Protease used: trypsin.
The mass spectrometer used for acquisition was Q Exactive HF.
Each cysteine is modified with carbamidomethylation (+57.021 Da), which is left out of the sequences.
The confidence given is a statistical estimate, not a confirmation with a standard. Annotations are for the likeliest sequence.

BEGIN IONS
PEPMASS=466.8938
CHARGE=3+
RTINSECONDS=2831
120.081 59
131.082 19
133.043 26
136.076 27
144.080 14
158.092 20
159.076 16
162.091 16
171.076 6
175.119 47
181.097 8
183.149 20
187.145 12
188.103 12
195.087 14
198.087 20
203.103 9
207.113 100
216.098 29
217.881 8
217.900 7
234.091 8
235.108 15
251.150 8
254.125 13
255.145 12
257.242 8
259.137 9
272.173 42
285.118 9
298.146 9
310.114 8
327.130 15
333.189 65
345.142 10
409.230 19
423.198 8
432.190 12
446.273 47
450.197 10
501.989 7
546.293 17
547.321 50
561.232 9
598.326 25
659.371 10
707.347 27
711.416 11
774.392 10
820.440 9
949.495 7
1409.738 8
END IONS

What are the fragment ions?
y1 +R 175.119
y3 +GT 333.189
y4 +L 446.273
y5 +T 547.321
y6 +C 707.347
y7 +L 820.440
b2 +SF 235.108
b4 +NT 450.197
y1-NH3 158.092
y2-NH3 259.137
b4-H2O 432.190
b5-H2O 561.232
a2 207.113
int GT-CO 131.082
int GT 159.076
int NT-CO 188.103
int NT-H2O 198.087
int NT 216.098
int NTE-H2O 327.130
int NTE 345.142
imm. F 120.081
imm. C(cam) 133.043

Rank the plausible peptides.
SFNTELCTLGTR
Estimated confidence: very strong, 99%

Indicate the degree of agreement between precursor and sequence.
Theoretical m/z = 466.8942, thus error = -1.0 ppm.

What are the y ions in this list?
y1, y3, y4, y5, y6 and y7.